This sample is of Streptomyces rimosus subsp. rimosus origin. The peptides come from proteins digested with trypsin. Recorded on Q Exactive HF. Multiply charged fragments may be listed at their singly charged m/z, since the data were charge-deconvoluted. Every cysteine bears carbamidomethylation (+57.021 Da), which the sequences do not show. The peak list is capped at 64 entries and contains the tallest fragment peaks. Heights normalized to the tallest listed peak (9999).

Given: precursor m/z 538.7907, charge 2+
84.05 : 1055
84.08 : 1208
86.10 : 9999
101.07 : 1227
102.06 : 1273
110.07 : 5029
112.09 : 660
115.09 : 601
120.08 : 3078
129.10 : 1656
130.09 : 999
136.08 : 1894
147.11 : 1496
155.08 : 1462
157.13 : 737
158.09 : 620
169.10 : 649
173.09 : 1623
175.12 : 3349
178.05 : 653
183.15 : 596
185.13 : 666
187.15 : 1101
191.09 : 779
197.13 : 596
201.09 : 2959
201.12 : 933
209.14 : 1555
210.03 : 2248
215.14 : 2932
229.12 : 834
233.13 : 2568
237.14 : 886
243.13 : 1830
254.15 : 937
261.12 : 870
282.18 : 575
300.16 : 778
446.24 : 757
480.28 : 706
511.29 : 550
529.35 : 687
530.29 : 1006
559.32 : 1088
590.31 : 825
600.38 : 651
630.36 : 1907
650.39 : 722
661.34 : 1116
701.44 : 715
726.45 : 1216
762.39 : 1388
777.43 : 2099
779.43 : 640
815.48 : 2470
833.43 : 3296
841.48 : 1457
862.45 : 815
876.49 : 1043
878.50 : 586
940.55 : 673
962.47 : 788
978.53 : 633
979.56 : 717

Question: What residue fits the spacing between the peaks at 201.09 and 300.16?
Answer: A difference of 99.07 is observed; it matches valine (V), residue mass 99.07.

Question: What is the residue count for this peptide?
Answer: It has 10 residues.

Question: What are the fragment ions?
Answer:
  175.12 y1 +R
  446.24 y4 +AAE
  559.32 y5 +I
  630.36 y6 +A
  777.43 y7 +F
  201.09 b2 +AE
  300.16 b3 +V
  158.09 y1-NH3
  173.09 a2
  84.05 imm. E-H2O
  86.10 imm. L/I
  102.06 imm. E
  112.09 imm. R-NH3
  120.08 imm. F

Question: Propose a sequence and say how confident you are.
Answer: AEVFAIAAER
Est. probability: 99%